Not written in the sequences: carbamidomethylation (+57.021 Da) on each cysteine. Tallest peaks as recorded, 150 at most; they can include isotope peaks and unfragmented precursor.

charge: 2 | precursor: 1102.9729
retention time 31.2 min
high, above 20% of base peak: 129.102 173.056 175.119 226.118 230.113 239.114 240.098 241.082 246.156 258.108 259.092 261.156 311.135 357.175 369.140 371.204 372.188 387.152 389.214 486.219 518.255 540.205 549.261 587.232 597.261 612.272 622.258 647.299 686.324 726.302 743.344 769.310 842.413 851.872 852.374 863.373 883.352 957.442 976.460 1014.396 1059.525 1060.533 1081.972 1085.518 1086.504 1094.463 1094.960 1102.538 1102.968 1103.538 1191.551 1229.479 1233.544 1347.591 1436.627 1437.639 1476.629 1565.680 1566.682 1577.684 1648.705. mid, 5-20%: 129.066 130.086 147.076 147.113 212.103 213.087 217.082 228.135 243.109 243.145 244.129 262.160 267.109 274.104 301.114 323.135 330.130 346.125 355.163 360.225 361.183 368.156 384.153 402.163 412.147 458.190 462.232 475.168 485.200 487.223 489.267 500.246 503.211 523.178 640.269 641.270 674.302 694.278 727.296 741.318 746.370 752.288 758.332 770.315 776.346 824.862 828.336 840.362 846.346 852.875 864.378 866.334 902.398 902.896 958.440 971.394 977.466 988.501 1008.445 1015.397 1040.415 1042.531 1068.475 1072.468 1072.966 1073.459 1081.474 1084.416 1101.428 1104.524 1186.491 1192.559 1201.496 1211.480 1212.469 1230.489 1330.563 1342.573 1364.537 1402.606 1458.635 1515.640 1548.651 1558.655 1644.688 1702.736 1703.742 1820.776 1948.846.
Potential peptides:
  (+43.01)-ETQTHENMSQLSEEEQNK: 99%
Molecular formula: C86H137N27O39S
Mass error: +1.1 ppm
Cleavages seen: 16 of 17
From protein: Kanadaptin (SLC4A1AP, Q9BWU0)
Position in protein: 647-664
Species: Homo sapiens
Marked peaks:
y2	261.156
y9-H2O	1086.504
y7	863.373
internal EQ	258.108
internal EQ-H2O	240.098
y3-NH3	372.188
y4	518.255
b6	769.310
y1-H2O	129.102
y5	647.299
b7	883.352
y12	1436.627
internal EE	259.092
y13	1565.680
y10	1191.551
y3	389.214
b1	173.056
internal EEQ	387.152
prec-NH3^2	1094.463
internal TQ	230.113
y8	976.460
y13 isotope	1566.682
b10	1229.479
y3-H2O	371.204
internal EEQ-H2O	369.140
a5	612.272
y12 isotope	1437.639
internal EE-H2O	241.082
b8	1014.396
prec-NH3^2 isotope	1094.960
y14^2	851.872
prec^2	1102.968
internal TH	239.114
y14^2 isotope	852.374
b5-H2O	622.258
b4	503.211
y6	776.346
internal THE	368.156
y4-H2O	500.246
internal HE	267.109
b5	640.269
y2-NH3	244.129
y10 isotope	1192.559
y14	1702.736
b10 isotope	1230.489
y7 isotope	864.378
y1	147.113
b3-H2O	384.153
y2-H2O	243.145
b2	274.104
a6	741.318
y17-NH3^2	1008.445
b4-H2O	485.200
y6-H2O	758.332
b7-NH3	866.334
y8 isotope	977.466
b13	1558.655
y1-NH3	130.086
y14^2 2nd isotope	852.875
internal TQ-H2O	212.103
y14 isotope	1703.742
internal SE	217.082
b11	1342.573
y7-NH3	846.346
b10-NH3	1212.469
b10-H2O	1211.480
y13-NH3	1548.651
b6-NH3	752.288
b5 isotope	641.270
internal QN	243.109
internal SEEE	475.168
b8 isotope	1015.397
y15^2 isotope	902.896
internal SEE	346.125
y2 isotope	262.160
b6 isotope	770.315
y15^2	902.398
b3	402.163
a10	1201.496

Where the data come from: The origin of the sample is Homo sapiens. Experimental condition: clinical group: histologically normal; time: adult; material: CD4+ T cells; extract: basic reversed-phase peptide fractionation; method: basic reversed-phase fractionation, LTQ Orbitrap Elite; fraction: 02. Proteins were subjected to digestion with trypsin. Fragmented using HCD.